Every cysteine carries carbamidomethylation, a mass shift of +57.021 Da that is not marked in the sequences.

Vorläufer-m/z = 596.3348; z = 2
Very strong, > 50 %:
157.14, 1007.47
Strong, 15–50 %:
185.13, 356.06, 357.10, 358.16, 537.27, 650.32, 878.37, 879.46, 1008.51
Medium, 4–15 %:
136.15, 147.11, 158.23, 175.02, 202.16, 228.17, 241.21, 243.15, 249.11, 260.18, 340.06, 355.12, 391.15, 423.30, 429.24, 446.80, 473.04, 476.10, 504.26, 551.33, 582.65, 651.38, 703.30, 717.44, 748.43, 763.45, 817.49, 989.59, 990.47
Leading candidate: AIEDLINYLK
Match probability: 99%
Theoretical neutral mass: 1190.6547 Da | Mass error: +0.3 ppm | Matched intensity: 68% | Cleavages seen: 8 of 9 | Protein: Myb-binding protein 1A-like protein (mybbp1a, Q6DRL5) | Taxon: Danio rerio | Observed mass: 1190.655 Da
Annotation: 147.11 y1; 260.18 y2; 423.30 y3; 537.27 y4; 650.32 y5; 763.45 y6; 878.37 y7; 1007.47 y8; 504.26 y8^2; 185.13 b2; 429.24 b4; 243.15 y2-17; 989.59 y8-18; 157.14 a2; 136.15 imm(Y); 651.38 y5 M+1; 879.46 y7 M+1; 1008.51 y8 M+1

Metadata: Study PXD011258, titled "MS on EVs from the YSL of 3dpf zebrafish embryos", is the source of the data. Sample organism: Danio rerio. Sample conditions: material: extracellular vesicles. Digest: trypsin. Instrument used: LTQ Orbitrap. Fragmentation used: HCD. Low-resolution MS/MS; allow 0.5 m/z on fragment masses.